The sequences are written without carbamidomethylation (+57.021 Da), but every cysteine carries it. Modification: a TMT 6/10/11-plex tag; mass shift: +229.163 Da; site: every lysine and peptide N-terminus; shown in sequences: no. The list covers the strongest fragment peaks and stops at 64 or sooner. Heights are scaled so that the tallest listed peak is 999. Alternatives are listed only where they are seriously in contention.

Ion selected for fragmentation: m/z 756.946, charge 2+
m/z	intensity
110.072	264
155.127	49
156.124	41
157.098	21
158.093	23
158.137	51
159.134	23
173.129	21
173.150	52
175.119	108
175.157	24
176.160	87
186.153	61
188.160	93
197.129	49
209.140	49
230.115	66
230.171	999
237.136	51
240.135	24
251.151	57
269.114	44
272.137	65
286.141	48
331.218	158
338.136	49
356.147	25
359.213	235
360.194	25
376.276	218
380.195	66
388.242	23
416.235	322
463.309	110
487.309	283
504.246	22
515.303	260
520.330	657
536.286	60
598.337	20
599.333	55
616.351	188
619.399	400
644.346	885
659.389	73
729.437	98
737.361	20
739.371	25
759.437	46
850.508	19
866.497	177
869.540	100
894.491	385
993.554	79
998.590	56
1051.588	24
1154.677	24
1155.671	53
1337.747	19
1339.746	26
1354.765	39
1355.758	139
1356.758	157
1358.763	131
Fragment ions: [(376.276, "y1 +K"), (463.309, "y2 +S"), (520.330, "y3 +G"), (619.399, "y4 +V"), (869.540, "y6 +LH"), (998.590, "y7 +E"), (1154.677, "y9 +GV"), (359.213, "b1 +E"), (416.235, "b2 +G"), (515.303, "b3 +V"), (644.346, "b4 +E"), (894.491, "b6 +LH"), (993.554, "b7 +V"), (331.218, "a1"), (388.242, "a2"), (487.309, "a3"), (616.351, "a4"), (866.497, "a6"), (157.098, "GV internal"), (209.140, "HV-CO internal"), (237.136, "HV internal"), (251.151, "LH internal"), (286.141, "GVE internal"), (380.195, "ELH internal"), (110.072, "immonium H"), (230.171, "cleaved tag")]
Top hit: EGVELHVGSK
Confidence in the match: 99%
PTMs: only the fixed ones
Theoretical neutral mass: 1511.8713 Da
Backbone bonds with an ion: 8 of 9
Protein's organism: Mus musculus

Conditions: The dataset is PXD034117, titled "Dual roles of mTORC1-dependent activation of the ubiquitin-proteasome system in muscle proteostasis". This one is from Mus musculus. Digestion protease: trypsin. What were the spectra measured on? Q Exactive HF.